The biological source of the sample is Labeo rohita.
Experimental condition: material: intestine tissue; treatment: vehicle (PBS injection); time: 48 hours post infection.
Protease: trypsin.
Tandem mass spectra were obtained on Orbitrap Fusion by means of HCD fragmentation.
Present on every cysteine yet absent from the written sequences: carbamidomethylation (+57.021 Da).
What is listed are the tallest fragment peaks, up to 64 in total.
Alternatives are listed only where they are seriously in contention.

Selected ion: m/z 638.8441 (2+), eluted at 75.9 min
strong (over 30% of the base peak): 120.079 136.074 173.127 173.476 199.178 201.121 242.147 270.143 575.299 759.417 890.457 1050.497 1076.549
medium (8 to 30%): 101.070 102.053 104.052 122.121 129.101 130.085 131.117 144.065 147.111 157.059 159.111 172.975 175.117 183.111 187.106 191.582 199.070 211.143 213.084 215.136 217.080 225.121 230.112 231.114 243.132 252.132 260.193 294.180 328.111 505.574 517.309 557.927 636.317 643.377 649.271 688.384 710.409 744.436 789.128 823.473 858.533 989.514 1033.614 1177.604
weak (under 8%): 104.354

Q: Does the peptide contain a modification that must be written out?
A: No, none.

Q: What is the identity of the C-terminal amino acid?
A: Lysine (K).

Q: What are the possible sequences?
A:
1. VTSVMAIADELK (99%)

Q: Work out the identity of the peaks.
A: 102.053 immonium E | 104.052 immonium M | 129.101 y1-18 | 130.085 y1-17 | 147.111 y1 | 173.127 a2 | 183.111 b2-18 | 201.121 b2 | 260.193 y2 | 270.143 b3-18 | 575.299 y5 | 688.384 y6 | 759.417 y7 | 890.457 y8 | 989.514 y9 | 1076.549 y10 | 1177.604 y11

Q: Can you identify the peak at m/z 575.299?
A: That's y5 at m/z 575.299, in other words the last 5 residues (ADELK), charge 1+.

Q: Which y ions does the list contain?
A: y1, y2, y5, y6, y7, y8, y9, y10 and y11.

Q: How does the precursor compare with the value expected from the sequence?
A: m/z calculated: 638.8445. Resulting error: -0.6 ppm.

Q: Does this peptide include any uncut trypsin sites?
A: No missed sites.